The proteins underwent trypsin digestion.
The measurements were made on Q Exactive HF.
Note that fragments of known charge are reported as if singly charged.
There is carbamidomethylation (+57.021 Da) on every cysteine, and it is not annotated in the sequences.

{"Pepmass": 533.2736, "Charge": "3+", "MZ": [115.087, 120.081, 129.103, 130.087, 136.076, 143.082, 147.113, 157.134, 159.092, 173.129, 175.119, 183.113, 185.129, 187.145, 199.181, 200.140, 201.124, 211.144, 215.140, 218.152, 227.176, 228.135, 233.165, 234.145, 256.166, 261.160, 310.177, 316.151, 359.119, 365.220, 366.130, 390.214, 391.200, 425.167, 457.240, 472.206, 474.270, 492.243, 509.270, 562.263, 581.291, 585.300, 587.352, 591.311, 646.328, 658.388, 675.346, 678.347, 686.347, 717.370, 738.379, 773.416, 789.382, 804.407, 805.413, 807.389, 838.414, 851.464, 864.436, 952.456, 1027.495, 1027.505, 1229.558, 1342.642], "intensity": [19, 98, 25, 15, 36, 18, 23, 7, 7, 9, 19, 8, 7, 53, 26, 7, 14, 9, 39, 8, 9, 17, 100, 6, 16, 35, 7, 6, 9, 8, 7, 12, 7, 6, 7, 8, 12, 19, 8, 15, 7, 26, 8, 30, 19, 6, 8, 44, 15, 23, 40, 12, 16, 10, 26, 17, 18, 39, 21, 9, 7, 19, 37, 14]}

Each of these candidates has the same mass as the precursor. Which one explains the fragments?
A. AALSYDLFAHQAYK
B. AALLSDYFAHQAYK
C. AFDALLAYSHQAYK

B: AALLSDYFAHQAYK.

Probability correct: 99%
Labelled peaks: y1 = 147.113, y2 = 310.177, y4 = 509.270, y5 = 646.328, y6 = 717.370, y7 = 864.436, y8 = 1027.495, y10 = 1229.558, y11 = 1342.642, b2 = 143.082, b3 = 256.166, y1-H2O = 129.103, y1-NH3 = 130.087, y4-NH3 = 492.243, a2 = 115.087, int(LSD) = 316.151, int(SDY) = 366.130, immonium F = 120.081, immonium Y = 136.076